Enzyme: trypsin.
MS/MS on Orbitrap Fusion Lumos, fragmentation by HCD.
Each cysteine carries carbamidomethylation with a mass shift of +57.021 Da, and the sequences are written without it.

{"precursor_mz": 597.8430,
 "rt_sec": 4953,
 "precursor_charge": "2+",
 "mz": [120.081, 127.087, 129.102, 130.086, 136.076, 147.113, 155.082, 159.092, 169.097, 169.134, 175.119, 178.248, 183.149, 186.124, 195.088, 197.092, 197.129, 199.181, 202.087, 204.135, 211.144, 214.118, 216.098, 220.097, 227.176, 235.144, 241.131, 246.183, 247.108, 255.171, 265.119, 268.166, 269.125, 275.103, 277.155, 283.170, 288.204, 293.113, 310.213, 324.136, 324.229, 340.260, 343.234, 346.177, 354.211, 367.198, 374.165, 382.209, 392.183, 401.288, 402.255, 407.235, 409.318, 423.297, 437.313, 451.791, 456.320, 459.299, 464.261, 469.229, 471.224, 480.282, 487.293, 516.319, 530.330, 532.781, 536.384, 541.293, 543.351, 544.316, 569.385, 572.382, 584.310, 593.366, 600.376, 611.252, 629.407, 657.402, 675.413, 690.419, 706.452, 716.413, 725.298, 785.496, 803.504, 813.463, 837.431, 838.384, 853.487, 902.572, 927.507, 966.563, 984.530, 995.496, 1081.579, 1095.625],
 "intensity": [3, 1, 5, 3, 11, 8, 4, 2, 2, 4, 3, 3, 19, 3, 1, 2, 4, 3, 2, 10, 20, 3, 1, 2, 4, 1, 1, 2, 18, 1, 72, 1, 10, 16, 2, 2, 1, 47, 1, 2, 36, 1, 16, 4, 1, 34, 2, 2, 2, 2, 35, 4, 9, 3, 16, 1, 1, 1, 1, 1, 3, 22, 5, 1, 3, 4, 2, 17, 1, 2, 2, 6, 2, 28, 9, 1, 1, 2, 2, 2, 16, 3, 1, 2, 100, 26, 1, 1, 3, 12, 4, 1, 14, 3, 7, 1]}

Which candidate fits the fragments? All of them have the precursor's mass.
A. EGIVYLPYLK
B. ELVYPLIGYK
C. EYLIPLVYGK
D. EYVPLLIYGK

Final answer: D, EYVPLLIYGK. Matched b and y ions per candidate: 1 for A, 6 for B, 6 for C and 12 for D.

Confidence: confident, 99%
Fragment matches: 129.10 [y1-H2O+] | 130.09 [y1-NH3+] | 136.08 [Y immonium] | 147.11 [y1+] | 169.13 [internal-VP-CO] | 186.12 [y2-H2O+] | 197.13 [internal-VP] | 199.18 [internal-LL-CO] | 204.14 [y2+] | 227.18 [internal-LL] | 265.12 [a2+] | 275.10 [b2-H2O+] | 277.16 [internal-IY] | 293.11 [b2+] | 310.21 [internal-VPL] | 324.23 [internal-PLL] | 340.26 [internal-LLI] | 367.20 [y3+] | 392.18 [b3+] | 402.26 [y7++] | 423.30 [internal-VPLL] | 437.31 [internal-PLLI] | 451.79 [y8++] | 471.22 [b4-H2O+] | 480.28 [y4+] | 584.31 [b5-H2O+] | 593.37 [y5+] | 600.38 [internal-PLLIY] | 657.40 [internal-PLLIYG] | 706.45 [y6+] | 803.50 [y7+] | 902.57 [y8+]
Another precursor seems to contribute: IPGNPWEIIR (2+, m/z 597.84): 175.12 [y1+] | 211.14 [b2+] | 268.17 [b3+] | 288.20 [y2+] | 382.21 [b4+] | 401.29 [y3+] | 530.33 [y4+] | 716.41 [y5+] | 813.46 [y6+] | 927.51 [y7+] | 984.53 [y8+] | 1081.58 [y9+]